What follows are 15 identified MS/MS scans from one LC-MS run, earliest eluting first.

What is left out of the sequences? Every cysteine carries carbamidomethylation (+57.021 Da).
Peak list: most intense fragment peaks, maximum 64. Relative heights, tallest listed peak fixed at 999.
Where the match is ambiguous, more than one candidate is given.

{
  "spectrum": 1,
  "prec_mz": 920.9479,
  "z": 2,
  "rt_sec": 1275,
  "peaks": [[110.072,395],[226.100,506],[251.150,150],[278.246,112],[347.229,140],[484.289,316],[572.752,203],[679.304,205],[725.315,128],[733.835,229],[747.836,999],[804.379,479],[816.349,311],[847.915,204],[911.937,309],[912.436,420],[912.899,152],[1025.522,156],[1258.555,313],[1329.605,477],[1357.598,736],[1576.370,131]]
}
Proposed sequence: RQAEESDEQANVHLSK, probable, 90%
Matched peaks:
* 110.07 = immonium H
* 251.15 = internal HL
* 347.23 = y3
* 484.29 = y4
* 572.75 = b10++
* 679.30 = b12++
* 747.84 = b13++
* 804.38 = b14++
* 816.35 = b7
* 911.94 = parent-H2O++
* 912.44 = parent-NH3++
* 1329.61 = a12
* 1357.60 = b12

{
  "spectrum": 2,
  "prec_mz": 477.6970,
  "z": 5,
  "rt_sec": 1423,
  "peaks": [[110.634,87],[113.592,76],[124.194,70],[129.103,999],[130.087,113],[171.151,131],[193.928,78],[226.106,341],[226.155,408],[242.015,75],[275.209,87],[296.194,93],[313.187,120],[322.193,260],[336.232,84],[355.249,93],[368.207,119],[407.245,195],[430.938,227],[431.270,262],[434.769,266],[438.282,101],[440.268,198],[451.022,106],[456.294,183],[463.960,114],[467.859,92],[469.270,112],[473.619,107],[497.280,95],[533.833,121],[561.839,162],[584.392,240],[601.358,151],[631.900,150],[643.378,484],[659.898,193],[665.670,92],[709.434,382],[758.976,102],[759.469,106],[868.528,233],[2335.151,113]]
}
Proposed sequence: RVVTKPSKPEPVVVPKPAEAKK, probable, 90%
Matched peaks:
* 129.10 = y1-H2O
* 130.09 = y1-NH3
* 226.16 = internal KP
* 275.21 = y2
* 313.19 = y6-H2O++
* 322.19 = y6++
* 355.25 = b3
* 407.25 = b11+++
* 434.77 = y8++
* 438.28 = b4-H2O
* 440.27 = b12+++
* 456.29 = b4
* 533.83 = y10++
* 561.84 = b10++
* 584.39 = b5
* 601.36 = b11-H2O++
* 631.90 = y12++
* 643.38 = y6
* 659.90 = b12++
* 709.43 = b13++
* 758.98 = b14++
* 868.53 = y8

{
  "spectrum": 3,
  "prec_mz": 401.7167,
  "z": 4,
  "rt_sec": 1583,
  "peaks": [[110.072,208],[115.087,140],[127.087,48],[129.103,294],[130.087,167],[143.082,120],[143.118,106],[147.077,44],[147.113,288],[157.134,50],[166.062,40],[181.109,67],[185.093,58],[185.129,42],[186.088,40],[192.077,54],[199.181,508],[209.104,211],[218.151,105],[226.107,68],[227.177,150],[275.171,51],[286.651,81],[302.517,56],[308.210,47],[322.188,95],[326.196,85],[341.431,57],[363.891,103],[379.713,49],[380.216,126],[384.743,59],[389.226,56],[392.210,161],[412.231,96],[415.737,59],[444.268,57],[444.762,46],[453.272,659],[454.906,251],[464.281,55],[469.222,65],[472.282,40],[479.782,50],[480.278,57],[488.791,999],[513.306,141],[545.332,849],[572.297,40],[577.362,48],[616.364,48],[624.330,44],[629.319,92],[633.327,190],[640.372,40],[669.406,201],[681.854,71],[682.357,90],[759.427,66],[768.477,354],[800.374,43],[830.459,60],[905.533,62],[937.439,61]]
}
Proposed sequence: AAVPSIKHCLDHGAK, confident, 99%
Matched peaks:
* 110.07 = immonium H
* 115.09 = a2
* 129.10 = y1-H2O
* 130.09 = y1-NH3
* 143.08 = b2
* 147.11 = y1
* 218.15 = y2
* 275.17 = y3
* 341.43 = y12++++
* 412.23 = y4
* 454.91 = y12+++
* 469.22 = y8++
* 633.33 = y11++
* 681.85 = y12++
* 682.36 = y12++ isotope
* 800.37 = y7
* 937.44 = y8
Another precursor seems to contribute: ILAHVRPPTAK [z=3] - b2 227.18, y5 513.31, y6 669.41, y7 768.48, y8 905.53

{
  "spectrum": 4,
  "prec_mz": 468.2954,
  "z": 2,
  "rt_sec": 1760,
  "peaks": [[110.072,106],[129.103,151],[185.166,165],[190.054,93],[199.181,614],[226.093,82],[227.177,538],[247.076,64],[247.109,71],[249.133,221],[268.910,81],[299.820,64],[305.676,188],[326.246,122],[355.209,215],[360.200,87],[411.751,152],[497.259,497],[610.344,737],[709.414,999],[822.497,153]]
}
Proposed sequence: ILVIHNAR, confident, 99%
Matched peaks:
* 110.07 = immonium H
* 199.18 = a2
* 227.18 = b2
* 249.13 = y4++
* 305.68 = y5++
* 326.25 = b3
* 355.21 = y6++
* 360.20 = y3
* 411.75 = y7++
* 497.26 = y4
* 610.34 = y5
* 709.41 = y6
* 822.50 = y7

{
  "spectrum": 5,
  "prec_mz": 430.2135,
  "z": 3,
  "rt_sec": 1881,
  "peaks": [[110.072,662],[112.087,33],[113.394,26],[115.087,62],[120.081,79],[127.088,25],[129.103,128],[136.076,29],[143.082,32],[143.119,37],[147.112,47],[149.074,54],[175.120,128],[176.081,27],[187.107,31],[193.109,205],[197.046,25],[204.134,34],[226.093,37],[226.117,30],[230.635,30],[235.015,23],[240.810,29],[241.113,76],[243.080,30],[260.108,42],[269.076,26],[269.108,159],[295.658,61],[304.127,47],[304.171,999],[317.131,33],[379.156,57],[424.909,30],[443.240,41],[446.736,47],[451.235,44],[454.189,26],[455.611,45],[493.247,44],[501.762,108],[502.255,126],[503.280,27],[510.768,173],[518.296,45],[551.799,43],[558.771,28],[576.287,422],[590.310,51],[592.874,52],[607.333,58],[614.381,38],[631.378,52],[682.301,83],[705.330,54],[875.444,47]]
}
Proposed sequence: HMQGIDFRER, confident, 99%
Matched peaks:
* 110.07 = immonium H
* 112.09 = immonium R-NH3
* 120.08 = immonium F
* 175.12 = y1
* 230.64 = y3++
* 241.11 = a2
* 260.11 = internal MQ
* 269.11 = b2
* 295.66 = y4-NH3++
* 304.17 = y4++
* 317.13 = internal MQG
* 379.16 = b3-H2O
* 443.24 = y3-NH3
* 446.74 = y7++
* 454.19 = b4
* 501.76 = y8-H2O++
* 502.26 = y8-NH3++
* 510.77 = y8++
* 576.29 = y9++
* 590.31 = y4-NH3
* 607.33 = y4
* 682.30 = b6
* 705.33 = y5-NH3
* 875.44 = y7-NH3

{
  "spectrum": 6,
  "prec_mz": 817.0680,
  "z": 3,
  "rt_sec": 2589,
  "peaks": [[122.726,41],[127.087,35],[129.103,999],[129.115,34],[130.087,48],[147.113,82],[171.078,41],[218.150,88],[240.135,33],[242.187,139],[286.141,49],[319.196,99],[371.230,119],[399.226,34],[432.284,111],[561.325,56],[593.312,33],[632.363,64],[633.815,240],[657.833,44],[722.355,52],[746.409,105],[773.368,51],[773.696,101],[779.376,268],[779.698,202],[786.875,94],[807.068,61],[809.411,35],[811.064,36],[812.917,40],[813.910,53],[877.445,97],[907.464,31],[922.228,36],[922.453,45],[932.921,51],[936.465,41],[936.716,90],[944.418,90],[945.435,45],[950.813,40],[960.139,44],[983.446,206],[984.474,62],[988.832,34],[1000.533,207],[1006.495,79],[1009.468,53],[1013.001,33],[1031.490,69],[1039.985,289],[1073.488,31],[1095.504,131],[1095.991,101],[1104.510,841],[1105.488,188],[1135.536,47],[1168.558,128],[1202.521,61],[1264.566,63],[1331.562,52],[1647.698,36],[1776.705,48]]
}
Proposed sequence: IKELTERAEDEEEMNAELTAK, confident, 99%
Matched peaks:
* 129.10 = y1-H2O
* 129.12 = immonium R
* 130.09 = y1-NH3
* 147.11 = y1
* 218.15 = y2
* 242.19 = b2
* 319.20 = y3
* 371.23 = b3
* 432.28 = y4
* 561.33 = y5
* 593.31 = b10++
* 632.36 = y6
* 657.83 = b11++
* 722.36 = b12++
* 746.41 = y7
* 779.38 = y20+++
* 786.88 = b13++
* 811.06 = parent-H2O+++
* 877.45 = y8
* 932.92 = y16++
* 983.45 = y17++
* 1006.50 = y9
* 1009.47 = b17++
* 1039.99 = y18++
* 1095.50 = y19-H2O++
* 1095.99 = y19-NH3++
* 1104.51 = y19++
* 1135.54 = y10
* 1168.56 = y20++
* 1264.57 = y11

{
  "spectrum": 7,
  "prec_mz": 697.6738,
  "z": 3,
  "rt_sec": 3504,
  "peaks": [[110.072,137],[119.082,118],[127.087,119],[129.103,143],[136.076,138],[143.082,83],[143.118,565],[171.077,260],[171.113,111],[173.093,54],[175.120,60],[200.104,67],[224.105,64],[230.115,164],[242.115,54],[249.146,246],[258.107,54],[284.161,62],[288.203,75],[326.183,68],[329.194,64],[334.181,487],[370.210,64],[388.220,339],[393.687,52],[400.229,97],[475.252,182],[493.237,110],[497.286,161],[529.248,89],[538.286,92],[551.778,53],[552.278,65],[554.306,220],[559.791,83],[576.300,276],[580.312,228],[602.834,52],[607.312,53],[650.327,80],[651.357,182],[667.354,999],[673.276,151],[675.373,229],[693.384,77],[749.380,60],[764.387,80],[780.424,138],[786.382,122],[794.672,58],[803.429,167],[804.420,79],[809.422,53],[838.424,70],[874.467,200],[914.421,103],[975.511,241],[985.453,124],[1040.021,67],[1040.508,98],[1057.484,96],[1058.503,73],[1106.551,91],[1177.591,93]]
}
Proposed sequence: TQEGEAGLQAMTAQVTSPSGK, confident, 99%
Matched peaks:
* 129.10 = y1-H2O
* 224.11 = internal PSG-H2O
* 230.12 = b2
* 242.12 = internal PSG
* 258.11 = internal GEA
* 370.21 = y4-H2O
* 388.22 = y4
* 475.25 = y5
* 576.30 = y6
* 673.28 = b7
* 675.37 = y7
* 803.43 = y8
* 838.42 = y17++
* 874.47 = y9
* 914.42 = b9
* 975.51 = y10
* 985.45 = b10
* 1106.55 = y11
* 1177.59 = y12

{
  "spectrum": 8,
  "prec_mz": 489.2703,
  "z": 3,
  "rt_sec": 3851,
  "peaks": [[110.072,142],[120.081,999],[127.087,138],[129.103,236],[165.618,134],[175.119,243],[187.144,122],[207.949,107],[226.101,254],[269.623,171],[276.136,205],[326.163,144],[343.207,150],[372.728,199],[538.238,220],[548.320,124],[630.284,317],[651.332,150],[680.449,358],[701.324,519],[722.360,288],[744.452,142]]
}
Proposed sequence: RHDELAPVM[+15.9949]LLR, probable, 90%
Matched peaks:
* 110.07 = immonium H
* 175.12 = y1
* 269.62 = b4++
* 326.16 = b5++
* 372.73 = y6++
* 538.24 = b4
* 548.32 = y4
* 651.33 = b5
* 680.45 = y6-CH4SO
* 722.36 = b6
* 744.45 = y6

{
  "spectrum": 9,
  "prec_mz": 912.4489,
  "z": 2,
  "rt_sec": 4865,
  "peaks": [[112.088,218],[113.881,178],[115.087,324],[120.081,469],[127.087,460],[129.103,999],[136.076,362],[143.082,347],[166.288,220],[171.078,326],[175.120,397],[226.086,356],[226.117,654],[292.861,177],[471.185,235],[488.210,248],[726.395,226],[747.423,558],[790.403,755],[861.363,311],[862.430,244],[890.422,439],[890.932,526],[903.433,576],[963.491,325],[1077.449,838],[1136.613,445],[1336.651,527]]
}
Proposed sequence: [+42.0106]-SDRSPFETDMLTLNR, probable, 90%
Matched peaks:
* 112.09 = immonium R-NH3
* 120.08 = immonium F
* 175.12 = y1
* 471.19 = b4-NH3
* 488.21 = b4
* 747.42 = y6
* 790.40 = y13++
* 861.36 = b7
* 862.43 = y7
* 903.43 = parent-H2O++
* 963.49 = y8
* 1077.45 = b9
* 1336.65 = y11

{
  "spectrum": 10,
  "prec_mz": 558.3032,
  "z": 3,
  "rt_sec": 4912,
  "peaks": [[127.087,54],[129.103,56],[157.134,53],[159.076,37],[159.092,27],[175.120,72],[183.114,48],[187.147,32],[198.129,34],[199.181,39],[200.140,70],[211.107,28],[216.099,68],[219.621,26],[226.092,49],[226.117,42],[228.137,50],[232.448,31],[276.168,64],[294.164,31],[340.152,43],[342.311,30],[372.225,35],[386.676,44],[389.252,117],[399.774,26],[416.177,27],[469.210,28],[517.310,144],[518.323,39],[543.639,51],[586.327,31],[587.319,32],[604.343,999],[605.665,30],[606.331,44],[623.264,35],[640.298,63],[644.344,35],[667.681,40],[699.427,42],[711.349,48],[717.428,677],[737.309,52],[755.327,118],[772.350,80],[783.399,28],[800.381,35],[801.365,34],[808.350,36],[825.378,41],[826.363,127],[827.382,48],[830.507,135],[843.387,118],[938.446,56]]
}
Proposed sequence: QVDEKDQLISQLTR, confident, 99%
Matched peaks:
* 175.12 = y1
* 200.14 = a2
* 211.11 = b2-NH3
* 216.10 = internal SQ
* 228.14 = b2
* 276.17 = y2
* 294.16 = y5-NH3++
* 372.23 = y3-NH3
* 389.25 = y3
* 517.31 = y4
* 586.33 = y5-H2O
* 587.32 = y5-NH3
* 604.34 = y5
* 717.43 = y6
* 825.38 = b7-H2O
* 826.36 = b7-NH3
* 830.51 = y7
* 843.39 = b7

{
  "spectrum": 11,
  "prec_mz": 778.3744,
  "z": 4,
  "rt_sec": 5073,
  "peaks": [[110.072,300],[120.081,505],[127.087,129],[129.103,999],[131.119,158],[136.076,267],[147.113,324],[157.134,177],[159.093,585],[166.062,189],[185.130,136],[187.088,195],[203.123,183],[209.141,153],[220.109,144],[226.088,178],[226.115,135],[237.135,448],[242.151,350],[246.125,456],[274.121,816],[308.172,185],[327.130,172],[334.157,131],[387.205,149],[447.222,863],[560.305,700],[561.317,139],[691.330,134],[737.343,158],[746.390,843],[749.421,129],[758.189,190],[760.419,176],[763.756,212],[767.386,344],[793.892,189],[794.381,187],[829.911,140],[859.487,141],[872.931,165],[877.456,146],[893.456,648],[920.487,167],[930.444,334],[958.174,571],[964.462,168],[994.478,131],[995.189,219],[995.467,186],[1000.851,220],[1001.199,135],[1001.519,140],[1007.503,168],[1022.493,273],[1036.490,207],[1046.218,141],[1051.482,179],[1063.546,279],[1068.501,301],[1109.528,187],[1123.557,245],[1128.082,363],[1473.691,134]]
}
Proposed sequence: SWIQYKEGFGHLSPNDQTEFWLGNEK, probable, 90%
Matched peaks:
* 110.07 = immonium H
* 120.08 = immonium F
* 129.10 = y1-H2O
* 136.08 = immonium Y
* 147.11 = y1
* 159.09 = immonium W
* 187.09 = y3-NH3++
* 242.15 = internal IQ
* 246.13 = a2
* 274.12 = b2
* 308.17 = internal GHL
* 327.13 = internal PND
* 334.16 = internal FW
* 387.21 = b3
* 447.22 = y4
* 560.31 = y5
* 746.39 = y6
* 767.39 = b13++
* 872.93 = b15++
* 893.46 = y7
* 930.44 = b16++
* 994.48 = b17++
* 1022.49 = y8
* 1036.49 = b18-NH3++
* 1051.48 = y18-NH3++
* 1109.53 = b19++
* 1123.56 = y9
* 1473.69 = b25-H2O++

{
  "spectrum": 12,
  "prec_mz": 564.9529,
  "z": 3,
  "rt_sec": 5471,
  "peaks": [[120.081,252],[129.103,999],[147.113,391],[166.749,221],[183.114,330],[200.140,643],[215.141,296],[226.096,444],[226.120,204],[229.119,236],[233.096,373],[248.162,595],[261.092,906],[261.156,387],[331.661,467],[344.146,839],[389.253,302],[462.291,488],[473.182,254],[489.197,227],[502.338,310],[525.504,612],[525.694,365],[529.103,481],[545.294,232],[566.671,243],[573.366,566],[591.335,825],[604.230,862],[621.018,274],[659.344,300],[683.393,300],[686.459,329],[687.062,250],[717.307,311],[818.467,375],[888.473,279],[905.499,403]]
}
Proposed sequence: MEIDDLASNLETITK, confident, 99%
Matched peaks:
* 129.10 = y1-H2O
* 147.11 = y1
* 233.10 = a2
* 248.16 = y2
* 261.09 = b2
* 344.15 = internal IDD
* 462.29 = y4
* 489.20 = b4
* 591.34 = y5
* 604.23 = b5
* 717.31 = b6
* 818.47 = y7
* 888.47 = y8-NH3
* 905.50 = y8

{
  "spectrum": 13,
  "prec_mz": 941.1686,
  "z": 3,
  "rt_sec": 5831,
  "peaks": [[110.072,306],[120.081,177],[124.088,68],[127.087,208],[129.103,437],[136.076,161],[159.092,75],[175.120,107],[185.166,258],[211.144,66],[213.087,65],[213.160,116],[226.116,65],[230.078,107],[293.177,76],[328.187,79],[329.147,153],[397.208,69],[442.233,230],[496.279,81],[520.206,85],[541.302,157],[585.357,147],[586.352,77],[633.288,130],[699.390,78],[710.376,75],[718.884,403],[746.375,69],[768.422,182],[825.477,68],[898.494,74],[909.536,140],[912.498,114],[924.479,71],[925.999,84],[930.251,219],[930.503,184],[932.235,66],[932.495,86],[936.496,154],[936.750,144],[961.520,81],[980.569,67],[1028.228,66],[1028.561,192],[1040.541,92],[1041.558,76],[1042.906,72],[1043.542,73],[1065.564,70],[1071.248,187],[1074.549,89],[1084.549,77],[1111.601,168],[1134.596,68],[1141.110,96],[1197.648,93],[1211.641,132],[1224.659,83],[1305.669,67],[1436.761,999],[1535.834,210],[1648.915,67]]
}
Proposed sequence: VIDNVLDQEFIVPDLAQGKEYLFR, confident, 99%
Matched peaks:
* 120.08 = immonium F
* 136.08 = immonium Y
* 175.12 = y1
* 185.17 = a2
* 213.09 = internal PD
* 213.16 = b2
* 230.08 = internal DN
* 328.19 = b3
* 329.15 = internal DNV
* 397.21 = internal PDLA
* 442.23 = b4
* 520.21 = internal DQEF
* 541.30 = b5
* 710.38 = y12-NH3++
* 718.88 = y12++
* 768.42 = y13++
* 898.49 = y15++
* 912.50 = y7
* 1040.54 = y8
* 1084.55 = y18++
* 1111.60 = y9
* 1141.11 = y19++
* 1224.66 = y10
* 1436.76 = y12
* 1535.83 = y13
* 1648.92 = y14

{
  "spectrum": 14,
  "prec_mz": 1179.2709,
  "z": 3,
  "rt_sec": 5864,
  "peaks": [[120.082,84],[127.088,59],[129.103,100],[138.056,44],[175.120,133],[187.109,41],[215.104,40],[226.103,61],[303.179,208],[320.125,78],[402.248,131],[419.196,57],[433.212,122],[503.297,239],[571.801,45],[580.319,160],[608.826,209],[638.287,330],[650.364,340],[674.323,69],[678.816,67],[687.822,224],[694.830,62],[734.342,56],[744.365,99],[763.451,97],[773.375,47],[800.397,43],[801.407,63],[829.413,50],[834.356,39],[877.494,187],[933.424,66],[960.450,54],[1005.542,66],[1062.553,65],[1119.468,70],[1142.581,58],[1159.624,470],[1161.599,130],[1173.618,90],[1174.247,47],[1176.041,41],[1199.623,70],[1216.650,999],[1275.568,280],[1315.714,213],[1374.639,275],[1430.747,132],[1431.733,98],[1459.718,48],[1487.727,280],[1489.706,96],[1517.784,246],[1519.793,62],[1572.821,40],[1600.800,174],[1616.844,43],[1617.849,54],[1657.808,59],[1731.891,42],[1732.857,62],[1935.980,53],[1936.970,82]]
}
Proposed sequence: GVGEVSRDCSLDVILGFDVSDVGPGQNIFTVQR, probable, 90%
Matched peaks:
* 120.08 = immonium F
* 129.10 = a2
* 175.12 = y1
* 187.11 = internal VS
* 215.10 = internal DV
* 303.18 = y2
* 320.13 = internal GFD
* 402.25 = y3
* 419.20 = internal GFDV
* 433.21 = internal LGFD
* 503.30 = y4
* 571.80 = y10-NH3++
* 580.32 = y10++
* 608.83 = y11++
* 638.29 = b12++
* 650.36 = y5
* 678.82 = b13-H2O++
* 687.82 = b13++
* 744.37 = b14++
* 763.45 = y6
* 800.40 = b8
* 829.41 = b16++
* 877.49 = y7
* 1005.54 = y8
* 1159.62 = y10
* 1199.62 = y11-NH3
* 1216.65 = y11
* 1275.57 = b12
* 1315.71 = y12
* 1374.64 = b13
* 1430.75 = y13
* 1487.73 = b14
* 1517.78 = y14
* 1572.82 = a15
* 1600.80 = b15
* 1616.84 = y15
* 1617.85 = y15 isotope
* 1657.81 = b16
* 1731.89 = y16
* 1935.98 = y18
* 1936.97 = y18 isotope

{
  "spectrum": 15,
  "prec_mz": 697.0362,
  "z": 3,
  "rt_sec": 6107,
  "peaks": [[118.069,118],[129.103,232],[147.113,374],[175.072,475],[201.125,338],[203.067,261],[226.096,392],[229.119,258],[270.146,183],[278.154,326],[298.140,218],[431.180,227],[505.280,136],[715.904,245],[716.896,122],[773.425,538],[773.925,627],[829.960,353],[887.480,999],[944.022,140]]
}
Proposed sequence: DSIDIDVDTIDRIIQVMK, probable, 90%
Matched peaks:
* 129.10 = y1-H2O
* 147.11 = y1
* 175.07 = a2
* 201.13 = internal SI
* 203.07 = b2
* 229.12 = internal ID
* 278.15 = y2
* 298.14 = b3-H2O
* 431.18 = b4
* 505.28 = y4
* 715.90 = y12++
* 773.43 = y13++
* 773.93 = y13++ isotope
* 829.96 = y14++
* 887.48 = y15++
* 944.02 = y16++

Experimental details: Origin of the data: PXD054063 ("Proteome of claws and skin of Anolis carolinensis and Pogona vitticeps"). Species in the dataset: Anolis carolinensis and Pogona vitticeps. Tissue lysed in urea/thiourea/CHAPSO/DTT at 70 °C, homogenized, reduced, alkylated, SP3 bead cleanup, trypsin/LysC digestion, SPE; nano-LC Ultimate 3000 with Orbitrap Exploris 480 and FAIMS. Sample conditions: material: back skin. Proteolysis was carried out with trypsin. The instrument was Orbitrap Exploris 480, and the fragmentation method was HCD.